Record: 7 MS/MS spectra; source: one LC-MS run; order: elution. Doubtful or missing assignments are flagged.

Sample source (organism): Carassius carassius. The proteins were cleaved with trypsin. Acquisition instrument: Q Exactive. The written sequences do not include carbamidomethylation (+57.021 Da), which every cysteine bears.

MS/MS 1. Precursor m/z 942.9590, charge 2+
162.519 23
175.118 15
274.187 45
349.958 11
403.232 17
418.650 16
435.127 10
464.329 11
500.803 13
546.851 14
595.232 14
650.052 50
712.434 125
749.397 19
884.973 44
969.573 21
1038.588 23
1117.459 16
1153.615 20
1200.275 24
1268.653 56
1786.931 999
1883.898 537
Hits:
- AAFTKDDS[+79.9663]KEPIVEVR, 95%
Annotated peaks: 175.118 (y1+) | 274.187 (y2+) | 403.232 (y3+) | 712.434 (y6+) | 749.397 (y13-H3PO4++) | 969.573 (y8+) | 1038.588 (y9-H3PO4+) | 1153.615 (y10-H3PO4+) | 1268.653 (y11-H3PO4+)

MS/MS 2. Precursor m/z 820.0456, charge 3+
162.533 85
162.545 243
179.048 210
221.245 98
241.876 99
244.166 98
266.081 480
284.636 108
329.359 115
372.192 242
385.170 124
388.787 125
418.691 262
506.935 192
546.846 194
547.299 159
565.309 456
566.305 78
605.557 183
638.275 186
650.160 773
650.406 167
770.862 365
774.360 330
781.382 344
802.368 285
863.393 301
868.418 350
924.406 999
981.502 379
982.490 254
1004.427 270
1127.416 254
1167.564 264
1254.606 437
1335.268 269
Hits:
- DSNRESISDSLSGELSTDPHSPK, 90%
Annotated peaks: 244.166 (y2+) | 547.299 (y5-H2O+) | 565.309 (y5+) | 781.382 (y7+) | 802.368 (b7+) | 868.418 (y8+) | 981.502 (y9+) | 1004.427 (b9+) | 1167.564 (y11+) | 1254.606 (y12+)

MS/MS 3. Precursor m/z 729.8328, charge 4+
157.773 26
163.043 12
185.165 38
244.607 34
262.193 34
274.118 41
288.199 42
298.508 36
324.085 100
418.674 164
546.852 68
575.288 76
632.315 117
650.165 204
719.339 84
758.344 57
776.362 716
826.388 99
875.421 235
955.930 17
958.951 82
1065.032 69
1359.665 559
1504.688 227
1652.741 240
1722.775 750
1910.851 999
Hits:
- FSHDADPEVAHNAIFAMGMVGSGTNNAR, 90%
Annotated peaks: 575.288 (y5+) | 632.315 (y6+) | 719.339 (y7+) | 758.344 (y8-H2O+) | 776.362 (y8+) | 826.388 (b15++) | 875.421 (y9+) | 955.930 (b18++) | 1504.688 (b14+) | 1722.775 (b16+) | 1910.851 (b18+)

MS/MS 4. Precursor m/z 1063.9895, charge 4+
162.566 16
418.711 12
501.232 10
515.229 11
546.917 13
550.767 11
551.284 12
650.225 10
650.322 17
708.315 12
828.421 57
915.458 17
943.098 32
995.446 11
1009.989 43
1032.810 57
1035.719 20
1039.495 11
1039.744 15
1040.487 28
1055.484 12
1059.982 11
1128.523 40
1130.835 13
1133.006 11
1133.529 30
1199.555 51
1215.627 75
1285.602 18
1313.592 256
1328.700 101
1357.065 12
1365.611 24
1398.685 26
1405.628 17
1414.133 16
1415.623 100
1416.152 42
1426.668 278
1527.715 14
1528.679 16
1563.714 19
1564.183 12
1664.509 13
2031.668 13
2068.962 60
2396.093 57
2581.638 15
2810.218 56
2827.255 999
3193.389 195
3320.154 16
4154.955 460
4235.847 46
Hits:
- RRLS[+79.9663]DSSFVANLPNGYMMDLQRPSSSSSSSSPASPATER, 70%
- RRLSDS[+79.9663]SFVANLPNGYMMDLQRPSSSSSSSSPASPATER, 10%
- RRLSDSS[+79.9663]FVANLPNGYMMDLQRPSSSSSSSSPASPATER, 5%
These differ only in where the modification sits.
Annotated peaks for the first candidate: 515.229 (b8++) | 551.284 (b10-H3PO4++) | 708.315 (b5+) | 828.421 (y8+) | 915.458 (y9+) | 943.098 (y27+++) | 1009.989 (y20++) | 1039.495 (prec-H3PO4++++) | 1039.744 (prec-H3PO4++++ iso1) | 1055.484 (b28+++) | 1128.523 (b9+) | 1133.006 (y22++) | 1199.555 (b10+) | 1215.627 (b11-H3PO4+) | 1285.602 (a11+) | 1313.592 (b11+) | 1328.700 (b12-H3PO4+) | 1365.611 (y26++) | 1398.685 (a12+) | 1405.628 (y27-NH3++) | 1414.133 (y27++) | 1426.668 (b12+) | 1527.715 (y29++) | 2396.093 (y23+) | 2810.218 (y27-NH3+) | 2827.255 (y27+)

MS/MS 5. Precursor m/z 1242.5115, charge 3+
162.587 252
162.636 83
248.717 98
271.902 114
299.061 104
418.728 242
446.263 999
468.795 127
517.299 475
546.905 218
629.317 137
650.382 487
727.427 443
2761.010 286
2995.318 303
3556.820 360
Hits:
- YM[+15.9949]AENPTAGLTQEEDEEEVDYDS[+79.9663]DGNPIAPTTK, 40%
- YM[+15.9949]AENPTAGLTQEEDEEEVDY[+79.9663]DSDGNPIAPTTK, 5%
- YM[+15.9949]AENPT[+79.9663]AGLTQEEDEEEVDYDSDGNPIAPTTK, 5%
- YM[+15.9949]AENPTAGLT[+79.9663]QEEDEEEVDYDSDGNPIAPTTK, 5%
These differ only in where the modification sits.
Annotated peaks for the first candidate: 446.263 (y4+) | 517.299 (y5+) | 727.427 (y7+)

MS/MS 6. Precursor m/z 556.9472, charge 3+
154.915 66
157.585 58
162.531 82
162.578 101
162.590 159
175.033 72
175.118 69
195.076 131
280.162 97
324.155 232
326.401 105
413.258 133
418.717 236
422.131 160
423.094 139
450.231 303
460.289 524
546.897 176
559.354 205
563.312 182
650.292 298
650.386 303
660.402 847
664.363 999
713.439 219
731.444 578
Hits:
- YNSEEIAMATVTALR, 90%
Annotated peaks: 175.118 (y1+) | 460.289 (y4+) | 559.354 (y5+) | 660.402 (y6+) | 731.444 (y7+)

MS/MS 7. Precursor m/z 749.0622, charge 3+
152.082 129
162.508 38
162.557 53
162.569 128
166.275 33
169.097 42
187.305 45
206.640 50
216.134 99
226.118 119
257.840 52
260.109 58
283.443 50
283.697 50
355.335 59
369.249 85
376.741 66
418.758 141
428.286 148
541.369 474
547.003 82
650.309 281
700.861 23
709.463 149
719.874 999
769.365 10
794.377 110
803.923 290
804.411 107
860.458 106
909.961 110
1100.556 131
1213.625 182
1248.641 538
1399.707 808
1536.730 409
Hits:
- SKLVLPAPQIS[+79.9663]DAELEEVVK, 90%
Annotated peaks: 169.097 (int(PA)) | 216.134 (b2+) | 226.118 (int(PQ)) | 428.286 (b4+) | 541.369 (b5+) | 700.861 (b13++) | 709.463 (b7+) | 719.874 (y13-H3PO4++) | 803.923 (y15-H3PO4++) | 860.458 (y16-H3PO4++) | 1100.556 (y10-H3PO4+) | 1213.625 (y11-H3PO4+) | 1536.730 (y13+)